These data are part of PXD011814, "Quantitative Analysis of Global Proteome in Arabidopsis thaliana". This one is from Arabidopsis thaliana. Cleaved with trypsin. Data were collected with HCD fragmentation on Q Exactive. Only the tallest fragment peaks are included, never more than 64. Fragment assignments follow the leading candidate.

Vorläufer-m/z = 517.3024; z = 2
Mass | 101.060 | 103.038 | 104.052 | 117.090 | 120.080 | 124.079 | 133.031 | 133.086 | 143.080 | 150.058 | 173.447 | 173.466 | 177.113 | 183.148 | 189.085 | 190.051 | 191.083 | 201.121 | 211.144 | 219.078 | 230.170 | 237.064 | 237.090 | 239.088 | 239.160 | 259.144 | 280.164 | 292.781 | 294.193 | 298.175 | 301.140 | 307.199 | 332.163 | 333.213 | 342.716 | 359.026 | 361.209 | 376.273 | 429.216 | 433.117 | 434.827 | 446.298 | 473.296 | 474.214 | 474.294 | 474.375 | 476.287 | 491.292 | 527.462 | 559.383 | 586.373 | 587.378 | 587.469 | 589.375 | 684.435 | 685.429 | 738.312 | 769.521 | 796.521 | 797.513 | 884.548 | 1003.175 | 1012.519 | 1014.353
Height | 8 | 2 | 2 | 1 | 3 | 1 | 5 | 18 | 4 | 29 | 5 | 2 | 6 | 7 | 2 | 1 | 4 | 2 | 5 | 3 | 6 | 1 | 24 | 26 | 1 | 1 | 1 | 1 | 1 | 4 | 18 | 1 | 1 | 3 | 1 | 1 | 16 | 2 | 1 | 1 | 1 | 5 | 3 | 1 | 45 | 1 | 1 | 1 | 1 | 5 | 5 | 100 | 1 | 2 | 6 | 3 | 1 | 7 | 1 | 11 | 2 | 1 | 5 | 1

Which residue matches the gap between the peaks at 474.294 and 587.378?
Taking the difference yields 113.084, in agreement with leucine or isoleucine (L/I), residue mass 113.084.

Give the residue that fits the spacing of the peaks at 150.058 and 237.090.
The separation is 87.032, consistent with serine (S) at residue mass 87.032.

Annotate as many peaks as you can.
587.378  b3
474.294  b2
150.058  y1
237.090  y2
361.209  b1
797.513  b5
183.148  internal LP-CO
769.521  a5
230.170  tag ion
684.435  b4
559.383  a3
211.144  internal LP
446.298  a2
298.175  internal PLS
219.078  y2-H2O
333.213  a1
104.052  Imm-M
884.548  b6
201.121  internal LS
332.163  y3-H2O
280.164  internal PLS-H2O
429.216  y4-H2O

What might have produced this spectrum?
(+229.16)-MLLPLSM
Conf.: secure
Runners-up: none found

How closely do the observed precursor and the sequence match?
Theory gives m/z 517.3030; the error is then -1.2 ppm.